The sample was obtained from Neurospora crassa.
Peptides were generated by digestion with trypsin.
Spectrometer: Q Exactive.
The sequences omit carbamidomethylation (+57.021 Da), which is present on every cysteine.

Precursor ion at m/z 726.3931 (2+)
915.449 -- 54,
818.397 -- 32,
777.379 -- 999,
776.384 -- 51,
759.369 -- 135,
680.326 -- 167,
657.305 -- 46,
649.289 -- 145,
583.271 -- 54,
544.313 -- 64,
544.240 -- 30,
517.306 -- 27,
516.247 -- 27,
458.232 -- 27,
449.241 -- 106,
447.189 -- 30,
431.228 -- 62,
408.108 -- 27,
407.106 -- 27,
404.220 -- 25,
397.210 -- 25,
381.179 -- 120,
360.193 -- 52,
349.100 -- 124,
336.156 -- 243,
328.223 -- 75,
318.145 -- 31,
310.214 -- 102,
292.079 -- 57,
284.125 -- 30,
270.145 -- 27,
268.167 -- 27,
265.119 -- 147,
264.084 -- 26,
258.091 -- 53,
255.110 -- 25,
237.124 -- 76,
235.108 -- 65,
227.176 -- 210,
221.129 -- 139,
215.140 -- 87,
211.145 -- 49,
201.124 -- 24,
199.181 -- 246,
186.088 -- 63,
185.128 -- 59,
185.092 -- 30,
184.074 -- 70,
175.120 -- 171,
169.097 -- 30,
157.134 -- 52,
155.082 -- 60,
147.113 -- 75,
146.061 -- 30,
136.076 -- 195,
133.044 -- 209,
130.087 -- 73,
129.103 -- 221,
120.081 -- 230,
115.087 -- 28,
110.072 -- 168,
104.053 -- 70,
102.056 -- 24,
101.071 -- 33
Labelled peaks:
- 147.113: y1 +K
- 397.210: y3 +YS
- 583.271: y5 +GE
- 680.326: y6 +P
- 777.379: y7 +P
- 227.176: b2 +LL
- 328.223: b3 +T
- 129.103: y1-18
- 130.087: y1-17
- 759.369: y7-18
- 310.214: b3-18
- 544.313: b5-18
- 199.181: a2
- 284.125: internal PGE
- 318.145: internal TYA-18
- 336.156: internal TYA
- 381.179: internal PPGE
- 447.189: internal PGEY
- 449.241: internal LTYA
- 544.240: internal PPGEY
- 102.056: immonium E
- 136.076: immonium Y
Rank 1: LLTYAIPPGEYSK (confidence 99%)
Modified residues: none
Chemical formula: C69H106N14O20
Precursor mass error: +0.6 ppm
Bond coverage: 7 of 12
Precursor neutral mass: 1450.772 Da
Order not shown by the fragments: Y4-I6, G9-E10, Y11-S12